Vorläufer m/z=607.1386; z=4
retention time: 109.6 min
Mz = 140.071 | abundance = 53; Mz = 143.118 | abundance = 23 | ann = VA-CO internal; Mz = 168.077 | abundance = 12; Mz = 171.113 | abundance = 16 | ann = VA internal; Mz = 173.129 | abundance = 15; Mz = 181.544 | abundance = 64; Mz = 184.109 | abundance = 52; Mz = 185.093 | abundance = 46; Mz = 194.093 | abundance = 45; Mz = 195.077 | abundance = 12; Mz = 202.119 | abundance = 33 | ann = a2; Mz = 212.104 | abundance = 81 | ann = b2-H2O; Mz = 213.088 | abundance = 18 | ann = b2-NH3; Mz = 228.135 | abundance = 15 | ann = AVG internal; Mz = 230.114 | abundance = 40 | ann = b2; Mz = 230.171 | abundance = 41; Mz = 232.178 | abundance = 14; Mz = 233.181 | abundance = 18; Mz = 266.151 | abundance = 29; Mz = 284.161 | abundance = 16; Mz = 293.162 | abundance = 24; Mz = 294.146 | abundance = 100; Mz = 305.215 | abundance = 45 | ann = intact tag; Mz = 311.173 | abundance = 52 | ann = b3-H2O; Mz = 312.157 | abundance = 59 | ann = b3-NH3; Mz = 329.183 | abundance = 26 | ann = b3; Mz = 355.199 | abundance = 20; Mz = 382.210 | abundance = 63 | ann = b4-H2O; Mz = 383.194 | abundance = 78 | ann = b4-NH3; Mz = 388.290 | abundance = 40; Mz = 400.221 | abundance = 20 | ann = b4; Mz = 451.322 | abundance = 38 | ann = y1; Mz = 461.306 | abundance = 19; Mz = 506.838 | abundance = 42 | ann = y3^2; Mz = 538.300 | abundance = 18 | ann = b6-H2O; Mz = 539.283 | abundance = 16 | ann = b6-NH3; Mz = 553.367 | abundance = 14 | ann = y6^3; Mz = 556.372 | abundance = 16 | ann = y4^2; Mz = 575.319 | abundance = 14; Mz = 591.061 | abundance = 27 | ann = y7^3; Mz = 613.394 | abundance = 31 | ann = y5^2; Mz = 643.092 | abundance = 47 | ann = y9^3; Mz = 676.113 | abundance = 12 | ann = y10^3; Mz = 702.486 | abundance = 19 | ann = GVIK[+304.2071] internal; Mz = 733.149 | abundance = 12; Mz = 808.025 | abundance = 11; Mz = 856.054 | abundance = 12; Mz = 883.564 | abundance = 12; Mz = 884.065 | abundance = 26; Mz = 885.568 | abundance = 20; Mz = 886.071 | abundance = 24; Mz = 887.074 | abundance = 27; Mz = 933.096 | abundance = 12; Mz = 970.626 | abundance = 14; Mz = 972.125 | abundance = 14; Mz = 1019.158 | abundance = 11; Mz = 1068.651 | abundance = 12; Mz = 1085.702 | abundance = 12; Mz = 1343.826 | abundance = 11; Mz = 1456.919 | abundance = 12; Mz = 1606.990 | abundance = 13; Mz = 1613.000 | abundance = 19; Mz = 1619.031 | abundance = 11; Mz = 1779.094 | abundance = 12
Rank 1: QTVAVGVIK[+304.2071]NVEK[+304.2071]K[+304.2071]
Estimated confidence: 0.99
Lower-ranked matches: none found
Modified residues: a TMTpro tag on K9, a TMTpro tag on K13 and a TMTpro tag on K14; Molecular formula: C91[13C]21H196N22[15N]6O29; Calculated monoisotopic mass: 2424.5250 Da; Bonds covered: 10 of 13; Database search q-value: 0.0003; Protein match: Elongation factor 1-alpha 2 (Eef1a2, P62631); Neutral mass: 2424.525 Da; Order not shown by the fragments: Q1-T2, G6-V7, E12-K13

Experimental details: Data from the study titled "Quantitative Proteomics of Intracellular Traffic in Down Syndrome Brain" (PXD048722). Sampled organism(s): Mus musculus. Sample conditions: strain: Ts65Dn x B6C3F1 offspring; material: cerebral cortex synaptic fraction; extract: Triton-insoluble synaptic fraction. Protein digestion was performed with trypsin. The spectra were recorded on Orbitrap Fusion.